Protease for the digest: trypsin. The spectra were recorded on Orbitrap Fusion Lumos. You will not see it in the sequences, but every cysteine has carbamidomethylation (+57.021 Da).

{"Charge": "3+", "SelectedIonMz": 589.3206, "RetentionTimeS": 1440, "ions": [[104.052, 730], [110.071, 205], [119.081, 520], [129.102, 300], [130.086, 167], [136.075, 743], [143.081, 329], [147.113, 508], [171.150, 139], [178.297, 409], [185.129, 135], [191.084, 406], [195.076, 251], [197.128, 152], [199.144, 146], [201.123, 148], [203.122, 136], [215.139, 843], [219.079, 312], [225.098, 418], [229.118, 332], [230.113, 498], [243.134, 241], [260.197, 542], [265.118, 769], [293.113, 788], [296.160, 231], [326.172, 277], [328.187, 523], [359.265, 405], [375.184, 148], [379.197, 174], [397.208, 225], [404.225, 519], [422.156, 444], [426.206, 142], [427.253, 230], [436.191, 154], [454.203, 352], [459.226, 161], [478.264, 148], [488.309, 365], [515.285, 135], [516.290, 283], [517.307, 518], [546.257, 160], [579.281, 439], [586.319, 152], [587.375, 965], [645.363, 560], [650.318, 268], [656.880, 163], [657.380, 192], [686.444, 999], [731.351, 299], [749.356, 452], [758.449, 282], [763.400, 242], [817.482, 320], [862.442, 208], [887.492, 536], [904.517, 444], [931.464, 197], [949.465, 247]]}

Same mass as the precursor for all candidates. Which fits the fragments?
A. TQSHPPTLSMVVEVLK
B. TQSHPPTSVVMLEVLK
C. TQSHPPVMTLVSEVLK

A, peptide TQSHPPTLSMVVEVLK.

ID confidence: 99%
Assignments:
| m/z | ion |
|---|---|
| 686.444 | y(6)+ |
| 587.375 | y(5)+ |
| 104.052 | imm. M |
| 260.197 | y(2)+ |
| 887.492 | y(8)-NH3+ |
| 328.187 | int VVE |
| 147.113 | y(1)+ |
| 230.113 | b(2)+ |
| 749.356 | b(7)+ |
| 904.517 | y(8)+ |
| 359.265 | y(3)+ |
| 488.309 | y(4)+ |
| 454.203 | b(4)+ |
| 817.482 | y(7)+ |
| 129.102 | y(1)-H2O+ |
| 731.351 | b(7)-H2O+ |
| 949.465 | b(9)+ |
| 296.160 | int PPT |
| 427.253 | int VVEV |
| 862.442 | b(8)+ |
| 110.071 | imm. H |
| 931.464 | b(9)-H2O+ |
| 657.380 | y(12)++ iso1 |
| 130.086 | y(1)-NH3+ |
| 656.880 | y(12)++ |
| 459.226 | int MVVE |
| 436.191 | b(4)-H2O+ |
| 375.184 | b(7)++ |
| 426.206 | a(4)+ |
Probable co-eluting peptide: YEELQITAGR, charge 2, m/z 590.30; its peaks: b(2)+ 293.113, y(4)+ 404.225, b(3)+ 422.156, y(5)+ 517.307, y(6)+ 645.363, y(7)+ 758.449